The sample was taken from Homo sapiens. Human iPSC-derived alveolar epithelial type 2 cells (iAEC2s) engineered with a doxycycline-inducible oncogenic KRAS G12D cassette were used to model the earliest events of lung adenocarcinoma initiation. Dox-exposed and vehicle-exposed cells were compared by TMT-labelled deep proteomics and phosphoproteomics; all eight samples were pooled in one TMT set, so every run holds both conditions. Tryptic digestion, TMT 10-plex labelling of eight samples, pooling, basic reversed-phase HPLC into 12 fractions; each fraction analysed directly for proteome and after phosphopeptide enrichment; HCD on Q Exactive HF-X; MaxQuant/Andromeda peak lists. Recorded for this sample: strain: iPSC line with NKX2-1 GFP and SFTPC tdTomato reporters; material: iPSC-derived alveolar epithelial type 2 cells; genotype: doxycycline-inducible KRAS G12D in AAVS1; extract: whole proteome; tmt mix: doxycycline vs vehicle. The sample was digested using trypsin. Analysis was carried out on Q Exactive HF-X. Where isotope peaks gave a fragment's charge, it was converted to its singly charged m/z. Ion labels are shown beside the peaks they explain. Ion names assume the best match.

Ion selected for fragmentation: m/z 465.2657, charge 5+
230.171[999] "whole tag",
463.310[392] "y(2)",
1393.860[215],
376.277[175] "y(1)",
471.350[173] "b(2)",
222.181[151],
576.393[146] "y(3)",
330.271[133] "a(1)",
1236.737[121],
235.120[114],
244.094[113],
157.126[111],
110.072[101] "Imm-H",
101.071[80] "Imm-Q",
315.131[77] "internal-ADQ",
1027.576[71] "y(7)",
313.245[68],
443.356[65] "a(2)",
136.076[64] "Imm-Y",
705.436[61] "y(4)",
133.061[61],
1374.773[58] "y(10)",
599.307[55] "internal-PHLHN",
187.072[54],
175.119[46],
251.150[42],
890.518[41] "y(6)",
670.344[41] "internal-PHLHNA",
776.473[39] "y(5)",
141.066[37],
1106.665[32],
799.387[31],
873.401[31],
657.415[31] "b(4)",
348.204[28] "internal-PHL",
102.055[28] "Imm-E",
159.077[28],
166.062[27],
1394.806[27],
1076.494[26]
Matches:
  K(+229.16)LADQYPHLHNAELSK(+229.16) - 85%
  (+229.16)-KLADQYPHLHNAELSK(+229.16) - 15%
PTMs: a TMT 6/10/11-plex tag on K1 and a TMT 6/10/11-plex tag on K16
Elemental formula: C99[13C]8H170N26[15N]2O29
Monoisotopic mass: 2321.2898 Da
Intensity explained: 68%
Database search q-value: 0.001
Measured neutral mass: 2321.292 Da
Order taken from the database: K1-L2, A3-D4, Q5-Y6, P7-L9